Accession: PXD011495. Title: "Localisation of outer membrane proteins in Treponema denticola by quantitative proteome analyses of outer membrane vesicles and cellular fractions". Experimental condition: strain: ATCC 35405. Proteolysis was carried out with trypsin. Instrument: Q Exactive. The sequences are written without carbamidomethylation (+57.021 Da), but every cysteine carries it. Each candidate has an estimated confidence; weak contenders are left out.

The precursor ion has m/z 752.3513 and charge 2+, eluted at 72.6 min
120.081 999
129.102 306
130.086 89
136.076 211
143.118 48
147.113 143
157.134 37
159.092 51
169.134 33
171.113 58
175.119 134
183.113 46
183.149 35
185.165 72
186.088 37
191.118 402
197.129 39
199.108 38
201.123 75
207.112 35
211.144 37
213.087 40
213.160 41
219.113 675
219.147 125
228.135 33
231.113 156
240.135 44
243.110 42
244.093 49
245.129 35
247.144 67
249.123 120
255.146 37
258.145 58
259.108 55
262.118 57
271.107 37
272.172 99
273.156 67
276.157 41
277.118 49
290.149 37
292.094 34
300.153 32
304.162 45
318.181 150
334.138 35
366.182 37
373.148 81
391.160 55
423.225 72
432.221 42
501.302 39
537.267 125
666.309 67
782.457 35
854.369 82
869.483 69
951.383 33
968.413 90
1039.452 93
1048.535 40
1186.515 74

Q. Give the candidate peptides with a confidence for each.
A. FAVFANGMENFEK [confident]

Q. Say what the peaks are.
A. y1 = 147.113, y2 = 276.157, y3 = 423.225, y4 = 537.267, y5 = 666.309, y7 = 854.369, y8 = 968.413, y9 = 1039.452, y10 = 1186.515, b2 = 219.113, b3 = 318.181, y1-H2O = 129.102, y1-NH3 = 130.086, y2-H2O = 258.145, y8-NH3 = 951.383, a2 = 191.118, internal-AV-CO = 143.118, internal-AV = 171.113, internal-AN = 186.088, internal-ANG = 243.110, internal-EN = 244.093, internal-VF = 247.144, internal-FE-CO = 249.123, internal-FE-H2O = 259.108, internal-NF = 262.118, internal-FE = 277.118, internal-ENF-H2O = 373.148, internal-ENF = 391.160, imm F = 120.081